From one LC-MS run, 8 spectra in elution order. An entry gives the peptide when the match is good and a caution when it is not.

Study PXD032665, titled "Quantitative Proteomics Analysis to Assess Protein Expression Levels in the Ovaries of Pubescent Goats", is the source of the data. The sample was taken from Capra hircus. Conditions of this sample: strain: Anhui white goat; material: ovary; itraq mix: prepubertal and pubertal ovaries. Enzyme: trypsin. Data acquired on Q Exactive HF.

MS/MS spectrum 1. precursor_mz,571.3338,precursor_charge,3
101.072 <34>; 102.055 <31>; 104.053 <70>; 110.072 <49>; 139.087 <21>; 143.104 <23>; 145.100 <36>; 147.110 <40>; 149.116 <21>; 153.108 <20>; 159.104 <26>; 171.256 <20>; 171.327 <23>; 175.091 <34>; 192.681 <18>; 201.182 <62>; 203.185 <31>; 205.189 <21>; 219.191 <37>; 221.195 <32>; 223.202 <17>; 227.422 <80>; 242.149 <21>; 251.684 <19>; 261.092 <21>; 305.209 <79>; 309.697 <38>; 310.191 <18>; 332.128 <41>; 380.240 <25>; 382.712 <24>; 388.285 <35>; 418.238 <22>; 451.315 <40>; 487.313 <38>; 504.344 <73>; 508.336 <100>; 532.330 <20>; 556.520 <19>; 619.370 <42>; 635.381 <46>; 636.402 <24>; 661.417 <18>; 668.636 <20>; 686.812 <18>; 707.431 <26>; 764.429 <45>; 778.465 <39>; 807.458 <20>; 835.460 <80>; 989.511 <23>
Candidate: K[iTRAQ8plex]AMEAVAAQGK[iTRAQ8plex] (secure)
Theoretical neutral mass: 1710.9912 Da
Order taken from the database: K1-A2
Annotated peaks:
101.072  imm. Q
102.055  imm. E
104.053  imm. M
242.149  int(AVA)
305.209  tag ion
310.191  y3-17(2+)
332.128  int(AME)
382.712  b4(2+)
418.238  b5(2+)
451.315  y1
487.313  b2-17
504.344  b2
508.336  y2
619.370  y3-17
635.381  b3
636.402  y3
707.431  y4
764.429  b4
778.465  y5
835.460  b5

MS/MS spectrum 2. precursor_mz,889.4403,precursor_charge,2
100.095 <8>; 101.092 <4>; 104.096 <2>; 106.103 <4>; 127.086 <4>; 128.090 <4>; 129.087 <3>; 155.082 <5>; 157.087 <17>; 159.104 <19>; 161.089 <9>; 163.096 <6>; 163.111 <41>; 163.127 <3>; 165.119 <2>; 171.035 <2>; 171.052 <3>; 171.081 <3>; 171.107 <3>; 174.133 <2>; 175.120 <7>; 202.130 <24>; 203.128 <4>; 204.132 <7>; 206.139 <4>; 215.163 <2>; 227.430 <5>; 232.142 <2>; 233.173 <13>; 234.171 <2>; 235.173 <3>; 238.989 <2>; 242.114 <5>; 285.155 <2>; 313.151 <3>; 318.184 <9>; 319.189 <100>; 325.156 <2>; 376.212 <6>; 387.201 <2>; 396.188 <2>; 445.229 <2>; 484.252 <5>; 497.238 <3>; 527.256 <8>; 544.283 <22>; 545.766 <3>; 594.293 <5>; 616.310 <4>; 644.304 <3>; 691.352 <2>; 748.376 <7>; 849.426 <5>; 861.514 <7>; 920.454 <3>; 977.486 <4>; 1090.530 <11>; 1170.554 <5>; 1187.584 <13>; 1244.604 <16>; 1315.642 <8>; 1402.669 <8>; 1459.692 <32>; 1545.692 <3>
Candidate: [iTRAQ8plex]-GDGGPP[Oxidation]GATGFP[Oxidation]GAAGR (favoured)
Annotated peaks:
175.120  y1
232.142  y2
242.114  int(P[Oxidation]GA)
313.151  int(P[Oxidation]GAA)
497.238  int(PP[Oxidation]GATG)
527.256  y6-17
544.283  y6
545.766  y12(2+)
594.293  y13(2+)
691.352  y7
748.376  y8
849.426  y9
920.454  y10
977.486  y11
1090.530  y12
1170.554  y13-17
1187.584  y13
1244.604  y14

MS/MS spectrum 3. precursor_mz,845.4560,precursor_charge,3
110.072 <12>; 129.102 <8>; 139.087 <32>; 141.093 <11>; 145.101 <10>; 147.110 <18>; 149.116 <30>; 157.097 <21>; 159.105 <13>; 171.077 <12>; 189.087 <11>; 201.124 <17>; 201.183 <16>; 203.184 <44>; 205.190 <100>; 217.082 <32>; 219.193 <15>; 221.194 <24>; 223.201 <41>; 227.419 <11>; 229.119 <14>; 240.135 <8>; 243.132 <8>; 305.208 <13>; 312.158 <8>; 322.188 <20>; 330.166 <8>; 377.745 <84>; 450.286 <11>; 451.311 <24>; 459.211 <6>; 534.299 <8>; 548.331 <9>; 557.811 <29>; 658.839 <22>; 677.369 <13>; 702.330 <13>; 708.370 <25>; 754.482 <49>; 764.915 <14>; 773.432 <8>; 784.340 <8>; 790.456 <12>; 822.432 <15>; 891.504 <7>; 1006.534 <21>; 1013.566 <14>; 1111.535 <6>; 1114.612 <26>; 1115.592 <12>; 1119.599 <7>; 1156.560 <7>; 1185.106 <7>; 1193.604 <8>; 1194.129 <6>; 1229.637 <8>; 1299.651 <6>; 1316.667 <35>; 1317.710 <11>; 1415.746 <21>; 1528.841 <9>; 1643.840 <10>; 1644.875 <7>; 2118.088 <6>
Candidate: TDLEK[iTRAQ8plex]DIVSDTSGDFRK[iTRAQ8plex] (secure)
Theoretical neutral mass: 2533.3485 Da
Order taken from the database: T1-D2, S12-D14, F15-R16
Annotated peaks:
189.087  a2
201.124  int(DL-28)
217.082  b2
229.119  int(DL)
243.132  int(LE)
312.158  b3-18
330.166  b3
377.745  y3(2+)
451.311  y1
459.211  b4
548.331  int(K[iTRAQ8plex]D)
557.811  y7(2+)
658.839  y9(2+)
708.370  y10(2+)
754.482  y3
764.915  y11(2+)
773.432  y15(3+)
790.456  int(DLEK[iTRAQ8plex])
822.432  y12(2+)
891.504  b5
1006.534  b6
1013.566  y6
1114.612  y7
1119.599  b7
1229.637  y8
1299.651  y9-17
1316.667  y9
1415.746  y10
1528.841  y11
1643.840  y12

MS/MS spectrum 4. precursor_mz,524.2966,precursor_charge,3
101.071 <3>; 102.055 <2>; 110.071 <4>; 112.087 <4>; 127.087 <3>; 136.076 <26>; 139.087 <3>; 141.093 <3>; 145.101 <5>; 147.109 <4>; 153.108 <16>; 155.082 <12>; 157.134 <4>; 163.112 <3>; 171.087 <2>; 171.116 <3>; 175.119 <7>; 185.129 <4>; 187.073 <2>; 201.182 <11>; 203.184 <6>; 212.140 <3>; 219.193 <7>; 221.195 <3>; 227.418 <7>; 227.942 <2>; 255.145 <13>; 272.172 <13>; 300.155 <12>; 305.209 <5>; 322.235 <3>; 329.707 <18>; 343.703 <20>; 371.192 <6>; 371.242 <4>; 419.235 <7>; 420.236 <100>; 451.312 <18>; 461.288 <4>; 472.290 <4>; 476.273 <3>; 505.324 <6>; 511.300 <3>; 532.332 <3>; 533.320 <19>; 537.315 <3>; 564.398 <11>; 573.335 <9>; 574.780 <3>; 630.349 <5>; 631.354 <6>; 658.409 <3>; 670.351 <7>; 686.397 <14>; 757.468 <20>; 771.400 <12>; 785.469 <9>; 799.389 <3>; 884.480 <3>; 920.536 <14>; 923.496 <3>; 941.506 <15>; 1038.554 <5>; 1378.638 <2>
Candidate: [iTRAQ8plex]-DIPGLTD[Dehydrated]TTVPR (uncertain); alternatively [iTRAQ8plex]-DIPGLT[Dehydrated]DTTVPR (outside chance); alternatively [iTRAQ8plex]-DIPGLTDT[Dehydrated]TVPR (outside chance)
Annotated peaks for the first candidate:
112.087  imm. R-17
175.119  y1
255.145  y2-17
272.172  y2
371.242  y3
420.236  b1
472.290  y4
505.324  a2
533.320  b2
573.335  y5
670.351  y6
771.400  y7
884.480  y8
923.496  y9-18
941.506  y9
1038.554  y10

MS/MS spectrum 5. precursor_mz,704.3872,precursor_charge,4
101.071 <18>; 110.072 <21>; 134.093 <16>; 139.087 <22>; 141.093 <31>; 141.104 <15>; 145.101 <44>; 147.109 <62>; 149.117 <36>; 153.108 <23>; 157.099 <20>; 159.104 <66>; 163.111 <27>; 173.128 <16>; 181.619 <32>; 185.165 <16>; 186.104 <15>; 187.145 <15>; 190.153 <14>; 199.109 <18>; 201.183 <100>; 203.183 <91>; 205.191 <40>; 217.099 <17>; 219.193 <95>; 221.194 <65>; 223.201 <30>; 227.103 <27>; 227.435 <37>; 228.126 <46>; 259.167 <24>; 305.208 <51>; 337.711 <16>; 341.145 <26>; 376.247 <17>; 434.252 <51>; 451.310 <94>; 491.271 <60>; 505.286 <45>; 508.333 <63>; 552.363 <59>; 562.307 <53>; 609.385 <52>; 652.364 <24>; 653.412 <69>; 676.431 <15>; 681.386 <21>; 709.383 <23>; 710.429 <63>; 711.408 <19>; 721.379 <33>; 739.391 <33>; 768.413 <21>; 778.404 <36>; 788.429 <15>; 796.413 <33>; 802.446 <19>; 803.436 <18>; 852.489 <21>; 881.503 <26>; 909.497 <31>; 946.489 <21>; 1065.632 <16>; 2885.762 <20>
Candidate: [iTRAQ8plex]-E[Carbamidomethyl]AFSLFDK[iTRAQ8plex]DGDGTITTK[iTRAQ8plex] (favoured)
Annotated peaks:
451.310  y1
491.271  b1
552.363  y2
562.307  b2
653.412  y3
681.386  a3
709.383  b3
768.413  a4
778.404  b4-18
796.413  b4
802.446  b8(2+)
881.503  a5
909.497  b5

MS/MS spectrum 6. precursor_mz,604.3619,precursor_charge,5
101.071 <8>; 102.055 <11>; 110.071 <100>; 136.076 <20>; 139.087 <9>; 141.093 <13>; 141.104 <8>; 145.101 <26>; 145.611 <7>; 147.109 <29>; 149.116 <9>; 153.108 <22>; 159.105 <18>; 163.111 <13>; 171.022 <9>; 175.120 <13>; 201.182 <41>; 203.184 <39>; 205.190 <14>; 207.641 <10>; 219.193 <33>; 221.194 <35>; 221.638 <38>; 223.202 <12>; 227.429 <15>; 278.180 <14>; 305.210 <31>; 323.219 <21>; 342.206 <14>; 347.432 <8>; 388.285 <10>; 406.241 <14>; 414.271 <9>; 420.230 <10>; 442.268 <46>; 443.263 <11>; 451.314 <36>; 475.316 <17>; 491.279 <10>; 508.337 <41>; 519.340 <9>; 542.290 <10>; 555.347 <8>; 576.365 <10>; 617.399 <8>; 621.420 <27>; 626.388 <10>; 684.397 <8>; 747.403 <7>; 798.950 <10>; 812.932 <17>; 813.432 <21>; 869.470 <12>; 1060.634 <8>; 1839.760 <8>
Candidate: [iTRAQ8plex]-HLQLAIRN[Deamidated]DEELNK[iTRAQ8plex]LLGK[iTRAQ8plex] (probable)
Theoretical neutral mass: 3016.7801 Da
Order taken from the database: L4-E11, N13-L15
Annotated peaks:
101.071  imm. Q
102.055  imm. E
110.071  imm. H
221.638  b1(2+)
278.180  b2(2+)
305.210  tag ion
342.206  b3(2+)
414.271  a1
442.268  b1
451.314  y1
508.337  y2
542.290  b11(3+)
555.347  b2
621.420  y3
812.932  b11(2+)
813.432  b11(2+) M+1
869.470  b12(2+)

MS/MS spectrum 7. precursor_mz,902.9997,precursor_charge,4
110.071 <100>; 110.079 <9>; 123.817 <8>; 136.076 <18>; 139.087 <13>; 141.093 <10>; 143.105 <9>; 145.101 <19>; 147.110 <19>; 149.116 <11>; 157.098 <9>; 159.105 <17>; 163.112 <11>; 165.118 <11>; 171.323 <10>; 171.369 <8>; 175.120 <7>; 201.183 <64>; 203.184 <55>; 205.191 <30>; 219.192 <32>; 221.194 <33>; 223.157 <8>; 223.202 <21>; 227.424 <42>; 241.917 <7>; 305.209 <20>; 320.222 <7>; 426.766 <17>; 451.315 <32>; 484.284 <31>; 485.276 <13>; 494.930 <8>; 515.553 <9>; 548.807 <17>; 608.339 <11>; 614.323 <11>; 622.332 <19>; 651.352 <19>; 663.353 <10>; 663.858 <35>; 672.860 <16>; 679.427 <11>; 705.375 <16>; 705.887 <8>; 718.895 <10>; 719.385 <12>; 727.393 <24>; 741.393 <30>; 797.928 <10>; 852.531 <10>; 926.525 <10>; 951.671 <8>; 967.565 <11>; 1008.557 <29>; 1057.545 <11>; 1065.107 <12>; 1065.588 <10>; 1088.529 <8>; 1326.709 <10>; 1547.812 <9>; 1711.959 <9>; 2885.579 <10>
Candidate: [iTRAQ8plex]-K[iTRAQ8plex]DDEFTHLYTLIVRPDNTYEVK[iTRAQ8plex] (probable)
Theoretical neutral mass: 3607.9654 Da
Order taken from the database: K1-D2, T10-Y19, E20-V21
Annotated peaks:
110.071  imm. H
136.076  imm. Y
305.209  tag ion
426.766  b2(2+)
451.315  y1
484.284  b3(2+)
548.807  b4(2+)
622.332  b5(2+)
663.858  b6-18(2+)
672.860  b6(2+)
679.427  y3
741.393  b7(2+)
797.928  b8(2+)
852.531  b2
926.525  y13(2+)
967.565  b3
1326.709  b6-18

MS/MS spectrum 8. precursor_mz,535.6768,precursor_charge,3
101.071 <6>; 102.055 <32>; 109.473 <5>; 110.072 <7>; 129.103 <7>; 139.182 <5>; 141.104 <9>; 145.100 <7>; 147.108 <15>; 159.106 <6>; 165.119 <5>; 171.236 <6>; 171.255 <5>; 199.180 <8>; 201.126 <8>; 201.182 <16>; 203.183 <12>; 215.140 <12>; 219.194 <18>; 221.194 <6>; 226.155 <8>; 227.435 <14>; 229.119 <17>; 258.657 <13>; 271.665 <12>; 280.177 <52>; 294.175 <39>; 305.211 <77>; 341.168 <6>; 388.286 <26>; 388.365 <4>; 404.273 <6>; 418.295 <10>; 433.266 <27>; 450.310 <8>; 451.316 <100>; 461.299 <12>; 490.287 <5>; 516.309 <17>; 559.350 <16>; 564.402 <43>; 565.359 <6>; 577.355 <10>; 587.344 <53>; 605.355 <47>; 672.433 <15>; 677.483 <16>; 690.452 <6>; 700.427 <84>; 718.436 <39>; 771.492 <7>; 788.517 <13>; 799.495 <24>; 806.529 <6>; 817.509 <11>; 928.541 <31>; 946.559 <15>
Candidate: none found